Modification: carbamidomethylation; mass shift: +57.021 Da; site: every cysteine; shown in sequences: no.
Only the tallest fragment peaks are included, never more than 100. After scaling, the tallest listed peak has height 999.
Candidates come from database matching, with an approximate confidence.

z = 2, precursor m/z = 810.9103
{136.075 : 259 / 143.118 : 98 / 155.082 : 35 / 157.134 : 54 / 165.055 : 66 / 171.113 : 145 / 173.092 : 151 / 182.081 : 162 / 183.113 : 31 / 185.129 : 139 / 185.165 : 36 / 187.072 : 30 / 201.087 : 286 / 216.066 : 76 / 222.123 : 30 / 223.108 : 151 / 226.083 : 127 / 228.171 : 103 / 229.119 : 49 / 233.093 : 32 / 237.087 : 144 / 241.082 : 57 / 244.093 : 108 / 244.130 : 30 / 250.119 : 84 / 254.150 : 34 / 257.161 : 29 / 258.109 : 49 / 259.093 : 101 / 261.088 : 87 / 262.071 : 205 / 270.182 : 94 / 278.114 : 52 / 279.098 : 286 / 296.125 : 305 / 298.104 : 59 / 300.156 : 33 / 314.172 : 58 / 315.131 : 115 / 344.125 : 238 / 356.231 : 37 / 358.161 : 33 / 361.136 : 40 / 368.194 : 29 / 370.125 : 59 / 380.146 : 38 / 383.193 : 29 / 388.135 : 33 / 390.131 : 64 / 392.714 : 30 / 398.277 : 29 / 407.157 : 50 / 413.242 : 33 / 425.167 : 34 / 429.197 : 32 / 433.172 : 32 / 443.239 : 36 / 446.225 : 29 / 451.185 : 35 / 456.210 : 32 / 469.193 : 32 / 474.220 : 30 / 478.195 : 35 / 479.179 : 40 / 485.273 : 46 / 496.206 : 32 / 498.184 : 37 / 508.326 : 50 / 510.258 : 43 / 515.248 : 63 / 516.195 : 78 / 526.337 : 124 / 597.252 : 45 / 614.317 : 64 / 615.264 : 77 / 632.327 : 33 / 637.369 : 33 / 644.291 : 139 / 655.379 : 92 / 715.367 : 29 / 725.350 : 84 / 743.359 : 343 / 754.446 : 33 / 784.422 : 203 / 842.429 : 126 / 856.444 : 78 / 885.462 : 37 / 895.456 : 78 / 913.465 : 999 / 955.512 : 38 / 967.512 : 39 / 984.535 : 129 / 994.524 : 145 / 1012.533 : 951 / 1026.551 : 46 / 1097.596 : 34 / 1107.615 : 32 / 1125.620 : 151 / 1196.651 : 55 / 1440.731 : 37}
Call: GIVKQEEEVIAENY, probability 0.99
Chemical formula: C71H113N17O26; Calculated mass: 1619.8043 Da; Precursor error: +1.1 ppm; Matched intensity: 67%; Backbone bonds with an ion: 12 of 13; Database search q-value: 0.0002; Organism: Caenorhabditis elegans; Observed mass: 1619.806 Da; Residues whose order the peaks leave open: G1-I2
Interpreted peaks:
  136.08 imm Y
  143.12 a2
  157.13 int(IA-28)
  171.11 b2
  173.09 int(AE-28)
  182.08 y1
  185.13 int(IA)
  201.09 int(AE)
  226.08 int(EN-18)
  228.17 int(VK)
  229.12 int(EV)
  241.08 int(EE-18)
  244.09 int(EN)
  257.16 int(KQ)
  258.11 int(QE)
  259.09 int(EE)
  270.18 b3
  278.11 y2-18
  279.10 y2-17
  296.13 y2
  314.17 int(IAE)
  315.13 int(AEN)
  356.23 int(VKQ)
  358.16 int(EEV)
  370.13 int(EEE-18)
  388.14 int(EEE)
  392.71 b7(2+)
  398.28 b4
  407.16 y3-18
  413.24 int(EVIA)
  425.17 y3
  478.20 y4-18
  479.18 y4-17
  485.27 int(VKQE)
  496.21 y4
  508.33 b5-18
  515.25 int(KQEE)
  516.20 int(QEEE)
  526.34 b5
  637.37 b6-18
  655.38 b6
  784.42 b7
  895.46 b8-18
  913.47 b8
  984.54 a9
  994.52 b9-18
  1012.53 b9
  1107.62 b10-18
  1125.62 b10
  1196.65 b11

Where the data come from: The origin of the sample is Caenorhabditis elegans. Sample details: strain: syp-4::ha(ie29); gfp::cosa-1(meIs8); genotype: HA-tagged SYP-4, GFP-tagged COSA-1; material: meiotic nuclei from germline; time: young adult (48 hours after L1); medium: peptone-enriched nematode growth medium with E. coli OP50; treatment: bait: anti-HA antibody (SYP-4::HA); extract: anti-HA immunoprecipitation, in-gel digestion. Peptides were generated by digestion with chymotrypsin.